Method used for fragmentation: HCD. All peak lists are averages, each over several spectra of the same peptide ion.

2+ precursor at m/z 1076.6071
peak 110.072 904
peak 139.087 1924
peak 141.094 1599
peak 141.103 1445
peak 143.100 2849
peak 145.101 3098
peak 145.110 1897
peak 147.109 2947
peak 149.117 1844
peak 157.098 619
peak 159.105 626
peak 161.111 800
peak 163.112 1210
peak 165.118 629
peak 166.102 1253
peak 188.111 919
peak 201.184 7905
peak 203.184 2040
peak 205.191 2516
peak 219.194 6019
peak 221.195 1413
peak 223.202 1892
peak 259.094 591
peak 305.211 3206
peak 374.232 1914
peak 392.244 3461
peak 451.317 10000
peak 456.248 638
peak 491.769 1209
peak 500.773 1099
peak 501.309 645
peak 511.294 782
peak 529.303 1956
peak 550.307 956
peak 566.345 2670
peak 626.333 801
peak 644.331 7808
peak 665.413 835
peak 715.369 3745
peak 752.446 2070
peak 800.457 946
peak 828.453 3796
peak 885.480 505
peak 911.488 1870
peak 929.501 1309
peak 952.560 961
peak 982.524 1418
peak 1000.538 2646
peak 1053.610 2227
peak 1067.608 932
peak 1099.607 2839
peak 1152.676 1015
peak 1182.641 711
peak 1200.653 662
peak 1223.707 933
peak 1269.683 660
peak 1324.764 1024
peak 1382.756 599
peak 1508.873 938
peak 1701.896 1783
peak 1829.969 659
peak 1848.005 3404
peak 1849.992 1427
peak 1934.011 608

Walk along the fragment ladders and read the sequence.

The 2+ precursor ion, m/z 1076.6071, has neutral mass 2151.200 Da.

y ions: C-terminus first, starting mass water plus a proton (19.018):
y1 451.317: +432.299 = K(+304.21)
y2 566.345: +115.028 = D
y3 665.413: +99.068 = V
y4 752.446: +87.033 = S
y6 952.560: +200.114 = a gap that could be L/I + S, or T + V
y7 1053.610: +101.050 = T
y8 1152.676: +99.066 = V
y9 1223.707: +71.031 = A
y10 1324.764: +101.057 = T
y12 1508.873: +184.109 = a gap that could be A + L/I
Whole peptide (MH+) minus the last y ion: 643.33 = an unassigned stretch

The b-ion series, read from the N-terminus, with a start of 1.007 (one proton):
b1 392.244: +391.237 = S with the terminal +304.21
b2 529.303: +137.059 = H
b3 644.331: +115.028 = D
b4 715.369: +71.038 = A
b5 828.453: +113.084 = L/I
b6 929.501: +101.048 = T
b7 1000.538: +71.037 = A
b8 1099.607: +99.069 = V
b9 1200.653: +101.046 = T
b? 1701.896: +501.243 = an unassigned stretch
Last b ion to MH+ minus water: 432.30 = K(+304.21)

That gives [iTRAQ8plex]-SHDALTAVT<gap 200.114>SVDK[iTRAQ8plex]; these steps do not settle the rest. Any L could be I.

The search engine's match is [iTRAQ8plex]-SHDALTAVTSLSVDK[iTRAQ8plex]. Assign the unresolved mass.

- SL: calculated 200.116, observed 200.114
Peptide mass: 2151.200 Da (calculated).

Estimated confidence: 99%
Peak identities:
110.072 immonium H
305.211 whole tag
392.244 b1
451.317 y1
491.769 b7-H2O++
500.773 b7++
501.309 a2
511.294 b2-H2O
529.303 b2
550.307 b8++
566.345 y2
644.331 b3
665.413 y3
715.369 b4
752.446 y4
800.457 a5
828.453 b5
911.488 b6-H2O
929.501 b6
952.560 y6
982.524 b7-H2O
1000.538 b7
1053.610 y7
1067.608 precursor-H2O++
1099.607 b8
1152.676 y8
1182.641 b9-H2O
1200.653 b9
1223.707 y9
1269.683 b10-H2O
1324.764 y10
1382.756 b11-H2O
1508.873 y12
1701.896 b14